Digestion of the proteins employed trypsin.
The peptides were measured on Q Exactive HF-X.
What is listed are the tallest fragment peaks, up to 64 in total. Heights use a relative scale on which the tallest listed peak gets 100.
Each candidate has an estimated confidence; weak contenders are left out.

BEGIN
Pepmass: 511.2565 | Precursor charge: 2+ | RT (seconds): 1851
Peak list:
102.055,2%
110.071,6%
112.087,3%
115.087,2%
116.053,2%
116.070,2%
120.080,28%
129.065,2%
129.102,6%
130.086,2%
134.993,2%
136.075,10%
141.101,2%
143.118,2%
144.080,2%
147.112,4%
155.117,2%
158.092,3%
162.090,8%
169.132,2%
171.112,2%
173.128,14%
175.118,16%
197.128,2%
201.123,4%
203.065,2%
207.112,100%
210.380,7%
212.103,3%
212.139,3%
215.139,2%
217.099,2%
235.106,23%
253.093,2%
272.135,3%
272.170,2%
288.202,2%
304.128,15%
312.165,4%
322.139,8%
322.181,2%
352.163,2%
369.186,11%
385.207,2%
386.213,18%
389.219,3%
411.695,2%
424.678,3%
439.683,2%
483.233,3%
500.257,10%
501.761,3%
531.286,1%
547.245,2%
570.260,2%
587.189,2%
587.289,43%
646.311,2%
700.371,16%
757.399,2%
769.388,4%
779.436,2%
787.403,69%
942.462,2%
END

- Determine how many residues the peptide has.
  Residues: 9.

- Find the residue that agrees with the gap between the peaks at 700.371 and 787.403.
  The observed gap, 87.032, agrees with the residue mass of serine (S), 87.032.

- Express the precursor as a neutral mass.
  Using (m/z − 1.00728) × 2, the mass is 1020.498 Da.

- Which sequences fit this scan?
  SFSLSNPNR - very strong

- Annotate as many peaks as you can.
  207.112 a2; 787.403 y7; 587.289 y5; 120.080 immonium F; 235.106 b2; 386.213 y3; 175.118 y1; 700.371 y6; 304.128 b3-H2O; 173.128 int SL-CO; 369.186 y3-NH3; 500.257 y4; 322.139 b3; 769.388 y7-H2O; 201.123 int SL; 212.103 int NP; 158.092 y1-NH3; 112.087 immonium R-NH3; 272.135 y2-NH3; 483.233 y4-NH3; 570.260 y5-NH3; 217.099 b2-H2O